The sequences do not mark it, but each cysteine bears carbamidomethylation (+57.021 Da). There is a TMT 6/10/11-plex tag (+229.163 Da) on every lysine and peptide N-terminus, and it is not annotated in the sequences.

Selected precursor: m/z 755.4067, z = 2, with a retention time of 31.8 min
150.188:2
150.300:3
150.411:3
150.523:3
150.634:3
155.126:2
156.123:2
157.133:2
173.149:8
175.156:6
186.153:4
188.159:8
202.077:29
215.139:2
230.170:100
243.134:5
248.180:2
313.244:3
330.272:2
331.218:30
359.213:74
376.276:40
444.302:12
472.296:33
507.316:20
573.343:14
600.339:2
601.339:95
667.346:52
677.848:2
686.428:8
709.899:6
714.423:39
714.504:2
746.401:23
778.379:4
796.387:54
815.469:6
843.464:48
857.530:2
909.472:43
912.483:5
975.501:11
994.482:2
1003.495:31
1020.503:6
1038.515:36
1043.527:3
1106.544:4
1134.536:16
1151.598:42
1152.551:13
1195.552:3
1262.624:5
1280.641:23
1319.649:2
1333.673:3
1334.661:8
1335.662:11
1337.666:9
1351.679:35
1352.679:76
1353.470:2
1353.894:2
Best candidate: ELEIECMK [0.99]
PTMs: only the fixed ones
Calculated monoisotopic mass: 1508.7984 Da
Precursor mass error: +0.3 ppm
Explained intensity: 74%
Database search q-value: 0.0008
Neutral mass: 1508.799 Da
Annotation:
  376.276 y1
  507.316 y2
  667.346 y3
  796.387 y4
  909.472 y5
  1038.515 y6
  1151.598 y7
  359.213 b1
  472.296 b2
  601.339 b3
  714.423 b4
  843.464 b5
  1003.495 b6
  1134.536 b7
  778.379 y4-H2O
  1020.503 y6-H2O
  331.218 a1
  444.302 a2
  573.343 a3
  686.428 a4
  815.469 a5
  975.501 a6
  1106.544 a7
  746.401 precursor-H2O++
  215.139 internal LE-CO
  243.134 internal LE
  230.170 cleaved tag

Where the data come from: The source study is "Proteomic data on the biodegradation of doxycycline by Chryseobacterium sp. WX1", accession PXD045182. Origin (species): Chryseobacterium sp. P567. Experimental condition: strain: WX1; material: cells; time: 24 h; medium: doxycycline degradation medium. Enzymatic digestion was performed using trypsin. Fragment spectra were generated by HCD and measured on Orbitrap Exploris 480.